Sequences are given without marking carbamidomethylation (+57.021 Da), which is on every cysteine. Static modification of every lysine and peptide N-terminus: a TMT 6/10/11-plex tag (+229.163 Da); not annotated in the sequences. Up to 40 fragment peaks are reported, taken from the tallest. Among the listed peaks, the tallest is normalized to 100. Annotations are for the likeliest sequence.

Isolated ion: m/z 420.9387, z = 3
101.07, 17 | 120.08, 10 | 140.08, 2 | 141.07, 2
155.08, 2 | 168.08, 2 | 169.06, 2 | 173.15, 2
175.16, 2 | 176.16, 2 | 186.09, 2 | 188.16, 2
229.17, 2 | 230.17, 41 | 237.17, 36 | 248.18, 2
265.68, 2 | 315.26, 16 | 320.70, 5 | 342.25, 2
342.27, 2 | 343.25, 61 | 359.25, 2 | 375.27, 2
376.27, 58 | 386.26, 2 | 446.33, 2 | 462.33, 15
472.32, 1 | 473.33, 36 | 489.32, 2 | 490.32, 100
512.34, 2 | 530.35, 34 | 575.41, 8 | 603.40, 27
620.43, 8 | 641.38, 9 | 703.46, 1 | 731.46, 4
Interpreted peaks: 376.27 = y_1 +K, 473.33 = y_2 +P, 237.17 = y_2^2, 530.35 = y_3 +G, 265.68 = y_3^2, 343.25 = b_1 +L, 490.32 = b_2 +F, 603.40 = b_3 +L, 731.46 = b_4 +Q, 359.25 = y_1-17, 512.34 = y_3-18, 641.38 = y_4-17, 315.26 = a_1, 462.33 = a_2, 575.41 = a_3, 703.46 = a_4, 155.08 = internal GP, 186.09 = internal QG, 101.07 = Imm-Q, 120.08 = Imm-F, 230.17 = whole tag
Best candidate: LFLQGPK
Est. probability: 99%
Modifications: only the fixed ones; Formula: C55[13C]8H103N11[15N]2O13; Mass error: -5.1 ppm; Share of listed intensity explained: 92%; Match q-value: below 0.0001; Neutral mass: 1259.794 Da; Order not fixed by the main ion series: none

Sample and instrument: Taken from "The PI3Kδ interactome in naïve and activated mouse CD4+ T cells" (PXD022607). Organism: Mus musculus. Sample conditions: material: CD4+ T cell blasts; extract: streptavidin affinity purification; mixed: p110δ-AviTag vs control pull-down, unstimulated vs TCR-stimulated. Digested with trypsin. The peptide ions were fragmented by HCD; the mass spectrometer was Q Exactive Plus.